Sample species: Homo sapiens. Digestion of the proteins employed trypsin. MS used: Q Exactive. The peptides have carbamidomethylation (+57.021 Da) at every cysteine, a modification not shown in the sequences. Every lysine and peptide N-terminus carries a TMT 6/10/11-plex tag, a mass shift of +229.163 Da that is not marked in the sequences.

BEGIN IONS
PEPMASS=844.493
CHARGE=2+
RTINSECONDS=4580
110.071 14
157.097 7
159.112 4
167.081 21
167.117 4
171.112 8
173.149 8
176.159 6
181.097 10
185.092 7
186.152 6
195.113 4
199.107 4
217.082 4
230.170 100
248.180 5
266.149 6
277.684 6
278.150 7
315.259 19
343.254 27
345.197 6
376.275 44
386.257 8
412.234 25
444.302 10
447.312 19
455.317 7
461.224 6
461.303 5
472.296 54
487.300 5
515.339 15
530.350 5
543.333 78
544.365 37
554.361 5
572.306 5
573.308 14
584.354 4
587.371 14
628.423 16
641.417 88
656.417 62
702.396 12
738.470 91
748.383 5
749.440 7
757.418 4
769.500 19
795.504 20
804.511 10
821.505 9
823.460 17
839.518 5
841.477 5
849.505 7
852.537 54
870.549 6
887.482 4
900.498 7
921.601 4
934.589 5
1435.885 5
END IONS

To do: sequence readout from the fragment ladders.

Precursor: m/z 844.493; charge: 2+; neutral mass: 1686.971 Da.

y ladder, starting at 19.018 for water plus a proton, read from the C-terminus:
y1 376.275: +357.257 = K(+229.16)
y2 447.312: +71.037 = A
y3 544.365: +97.053 = P
y4 641.417: +97.052 = P
y5 738.470: +97.053 = P
From the final y ion to the full peptide (MH+): 949.51 = a gap that this step does not resolve

b series, read from the N-terminus, starting from a proton (1.007):
b1 343.254: +342.247 = L/I with the terminal +229.16
b2 472.296: +129.042 = E
b3 543.333: +71.037 = A
b4 656.417: +113.084 = L/I
b5 769.500: +113.083 = L/I

From b 769.500, y 738.470 and the neutral mass: 181.02 = T(+79.97)

The assignment is LEAIIT[Phospho]PPPAK, and calculation gives its mass as 1686.973 Da. The mass differences alone cannot distinguish L from I.

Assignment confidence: 99%
Peaks accounted for: 230.170 (tag ion) | 738.470 (y(5)) | 641.417 (y(4)) | 543.333 (b(3)) | 656.417 (b(4)) | 472.296 (b(2)) | 852.537 (b(6)-H3PO4) | 376.275 (y(1)) | 544.365 (y(3)) | 343.254 (b(1)) | 795.504 (parent-H3PO4(2+)) | 315.259 (a(1)) | 769.500 (b(5)) | 447.312 (y(2)) | 628.423 (a(4)) | 515.339 (a(3)) | 444.302 (a(2)) | 821.505 (y(6)-H3PO4) | 266.149 (internal PPA) | 934.589 (y(7)-H3PO4) | 167.117 (internal PP-CO) | 195.113 (internal PP)